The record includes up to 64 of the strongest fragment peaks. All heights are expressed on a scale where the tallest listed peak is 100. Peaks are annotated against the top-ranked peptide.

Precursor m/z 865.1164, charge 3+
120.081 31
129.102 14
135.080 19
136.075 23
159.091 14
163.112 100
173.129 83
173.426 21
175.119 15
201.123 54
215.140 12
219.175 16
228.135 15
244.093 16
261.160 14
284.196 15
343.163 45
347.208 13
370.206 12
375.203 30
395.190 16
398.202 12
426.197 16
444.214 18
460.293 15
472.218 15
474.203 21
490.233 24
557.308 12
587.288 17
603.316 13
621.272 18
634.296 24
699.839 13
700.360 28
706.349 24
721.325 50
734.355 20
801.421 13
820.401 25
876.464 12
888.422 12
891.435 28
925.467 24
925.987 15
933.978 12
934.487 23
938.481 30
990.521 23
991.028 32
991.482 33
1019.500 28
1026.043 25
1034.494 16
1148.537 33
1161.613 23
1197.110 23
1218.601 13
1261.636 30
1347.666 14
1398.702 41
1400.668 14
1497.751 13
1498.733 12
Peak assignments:
y1+: 175.119
y5+: 634.296
y6+: 721.325
y7+: 820.401
y8+: 891.435
y9+: 1019.500
y10+: 1148.537
y11+: 1261.636
y12+: 1398.702
y12++: 699.839
y13+: 1497.751
y16++: 933.978
y17++: 990.521
y18++: 1026.043
y21++: 1161.613
y22++: 1197.110
b2+: 201.123
b5+: 444.214
y16-NH3++: 925.467
b5-H2O+: 426.197
a2+: 173.129
int AGD: 244.093
int VAL: 284.196
int AGDV: 343.163
int LQQ: 370.206
y16++ 13C: 934.487
y17++ 13C: 991.028
Likeliest peptide: SLAGDVALQQLVHLEQAVSGELC(+57.02)R (prob. 0.99)
Calculated mass: 2592.3330 Da
Precursor mass error: -2.2 ppm
Cleavages seen: 16 of 23
Source protein: Condensin complex subunit 1 (NCAPD2, Q15021)
Observed mass: 2592.327 Da
Order not fixed by the main ion series: S1-L2, G4-D5, Q9-L11, G20-C23

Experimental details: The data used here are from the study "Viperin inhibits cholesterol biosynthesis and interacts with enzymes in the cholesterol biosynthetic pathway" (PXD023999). In terms of species, the sample is from Homo sapiens. Sample details: strain: HEK293T; material: cells; genotype: 3x-FLAG-viperin overexpression; treatment: anti-FLAG pull-down; extract: anti-FLAG immunoprecipitation. The digest was prepared with trypsin. The instrument in this experiment was Orbitrap Fusion; ions were fragmented by HCD.